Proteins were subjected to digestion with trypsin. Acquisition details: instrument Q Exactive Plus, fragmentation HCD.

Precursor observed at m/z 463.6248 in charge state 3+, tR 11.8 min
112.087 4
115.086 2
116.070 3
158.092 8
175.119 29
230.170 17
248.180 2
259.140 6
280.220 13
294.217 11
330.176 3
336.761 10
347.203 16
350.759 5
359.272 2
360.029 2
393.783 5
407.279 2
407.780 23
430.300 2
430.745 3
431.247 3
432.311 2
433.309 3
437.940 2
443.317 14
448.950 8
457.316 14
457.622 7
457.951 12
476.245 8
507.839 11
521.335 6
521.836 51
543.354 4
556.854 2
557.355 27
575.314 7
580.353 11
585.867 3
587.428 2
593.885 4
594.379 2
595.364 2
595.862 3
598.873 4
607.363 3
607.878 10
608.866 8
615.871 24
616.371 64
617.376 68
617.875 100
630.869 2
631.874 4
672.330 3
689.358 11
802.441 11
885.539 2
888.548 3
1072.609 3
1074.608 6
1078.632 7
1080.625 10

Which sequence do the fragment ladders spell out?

A neutral mass of 1387.853 Da follows from the precursor at m/z 463.6248 with charge 3+.

Reading the y ions from the C-terminus, with water plus a proton (19.018) as the start:
y1 175.119: +156.101 = R
y3 347.203: +172.084 = a mass that would fit A + T
y4 476.245: +129.042 = E
y5 575.314: +99.069 = V
y6 689.358: +114.044 = N
y7 802.441: +113.083 = L/I
The gap from the last y ion to the whole peptide (MH+) is 586.42, which corresponds to K(+229.16) with the terminal +229.16

From these steps alone: [+229.1629]-K[+229.1629]LNVE[172.084]R. L stands for leucine or isoleucine, which have the same mass.

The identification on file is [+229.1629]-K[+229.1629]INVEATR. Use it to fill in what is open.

The gap of 172.084 is AT, calculated 172.085.
Whole peptide: calculated 1387.855 Da, measured 1387.853.

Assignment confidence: high
Fragment assignments:
- b5^2, 521.84
- y1, 175.12
- b6^2, 557.36
- b3^2, 407.78
- intact tag, 230.17
- y3, 347.20
- b4^2, 457.32
- p-NH3^3, 457.95
- y6, 689.36
- b1^2, 294.22
- y7, 802.44
- b7^2, 607.88
- y1-NH3, 158.09
- y4, 476.25
- y5, 575.31
- p-H2O^3, 457.62
- y2-NH3, 259.14
- b2^2, 350.76
- R-NH3 immonium, 112.09
- b7-H2O^2, 598.87
- y6-NH3, 672.33
- y3-NH3, 330.18
- b1, 587.43